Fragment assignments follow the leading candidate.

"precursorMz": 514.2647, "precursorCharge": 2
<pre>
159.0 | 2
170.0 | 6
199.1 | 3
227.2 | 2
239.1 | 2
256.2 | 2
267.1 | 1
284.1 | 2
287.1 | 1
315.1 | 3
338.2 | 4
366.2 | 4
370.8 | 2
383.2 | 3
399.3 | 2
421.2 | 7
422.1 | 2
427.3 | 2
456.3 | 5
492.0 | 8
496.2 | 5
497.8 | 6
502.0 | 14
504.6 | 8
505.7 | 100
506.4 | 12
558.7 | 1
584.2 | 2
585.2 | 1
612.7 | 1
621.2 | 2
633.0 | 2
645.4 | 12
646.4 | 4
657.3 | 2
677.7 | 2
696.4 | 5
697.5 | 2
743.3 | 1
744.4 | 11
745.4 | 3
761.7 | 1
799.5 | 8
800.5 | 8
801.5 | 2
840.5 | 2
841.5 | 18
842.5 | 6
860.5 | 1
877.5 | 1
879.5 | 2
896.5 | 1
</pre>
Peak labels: y(3) 427.3, y(5) 645.4, y(6) 744.4, y(7) 841.5, y(7)(2+) 421.2, b(3) 383.2, precursor-18(2+) 505.7, y(5) isotope 646.4, y(6) isotope 745.4, y(7) isotope 842.5
Putative peptide: WPVSMFEK[+4.0251]
Match confidence: 99%
PTMs: a SILAC label on K8 | Theoretical neutral mass: 1026.5146 Da | Mass error: +0.2 ppm | Protein: Glycogen phosphorylase, brain form (PYGB, P11216) | Location: 388-395 | Species: Homo sapiens | Order taken from the database: S4-M5, F6-K8

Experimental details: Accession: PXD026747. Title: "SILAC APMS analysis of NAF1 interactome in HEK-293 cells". Sample species: Homo sapiens. Proteins were digested with trypsin. The mass spectrometer used for acquisition was LTQ Orbitrap Elite. Fragment tolerance: 0.5 m/z.